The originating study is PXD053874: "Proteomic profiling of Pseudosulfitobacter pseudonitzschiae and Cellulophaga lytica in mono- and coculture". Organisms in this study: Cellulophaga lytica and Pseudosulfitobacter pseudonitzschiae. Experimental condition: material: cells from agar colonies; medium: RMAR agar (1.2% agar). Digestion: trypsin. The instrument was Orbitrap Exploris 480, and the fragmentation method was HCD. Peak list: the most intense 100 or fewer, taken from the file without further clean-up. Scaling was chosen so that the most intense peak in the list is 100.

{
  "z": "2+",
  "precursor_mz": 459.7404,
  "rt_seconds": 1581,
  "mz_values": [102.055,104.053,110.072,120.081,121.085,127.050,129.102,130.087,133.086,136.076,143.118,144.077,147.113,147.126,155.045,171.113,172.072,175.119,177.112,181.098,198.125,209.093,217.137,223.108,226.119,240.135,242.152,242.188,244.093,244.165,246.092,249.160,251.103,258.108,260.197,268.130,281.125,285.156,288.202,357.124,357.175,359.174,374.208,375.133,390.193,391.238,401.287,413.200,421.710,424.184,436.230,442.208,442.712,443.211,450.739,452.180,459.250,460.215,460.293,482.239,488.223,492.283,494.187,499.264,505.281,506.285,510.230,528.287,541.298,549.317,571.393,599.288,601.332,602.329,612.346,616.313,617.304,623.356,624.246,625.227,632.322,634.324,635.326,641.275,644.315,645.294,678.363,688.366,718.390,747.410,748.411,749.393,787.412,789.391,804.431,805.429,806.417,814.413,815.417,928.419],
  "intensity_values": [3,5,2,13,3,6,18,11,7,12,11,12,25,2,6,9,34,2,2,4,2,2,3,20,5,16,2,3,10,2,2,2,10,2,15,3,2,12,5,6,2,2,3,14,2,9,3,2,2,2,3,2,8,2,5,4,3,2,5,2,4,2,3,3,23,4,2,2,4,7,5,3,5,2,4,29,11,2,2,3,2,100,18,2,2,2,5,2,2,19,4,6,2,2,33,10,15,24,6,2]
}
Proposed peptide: NGIENMLK
Confidence: secure, 99%
Chemical formula: C38H67N11O13S
Theoretical neutral mass: 917.4641 Da
Intensity explained: 61%
Backbone bonds with an ion: 7 of 7
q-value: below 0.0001
Organism: Cellulophaga lytica
Neutral mass: 917.466 Da
Fragment ions:
634.324	y(5)
172.072	b(2)
804.431	y(7)
616.313	y(5)-H2O
147.113	y(1)
505.281	y(4)
747.410	y(6)
635.326	y(5)+i
129.102	y(1)-H2O
260.197	y(2)
375.133	int. ENM
144.077	a(2)
285.156	b(3)
130.087	y(1)-NH3
143.118	int. GI-CO
805.429	y(7)+i
244.093	int. EN
391.238	y(3)
171.113	int. GI
357.124	int. ENM-H2O
155.045	b(2)-NH3
450.739	precursor-H2O^2
104.053	M immonium
748.411	y(6)+i
506.285	y(4)+i
242.188	y(2)-H2O
268.130	b(3)-NH3
374.208	y(6)^2
102.055	E immonium
510.230	b(5)-H2O
246.092	int. NM
359.174	int. NML
641.275	b(6)-H2O
357.175	int. IEN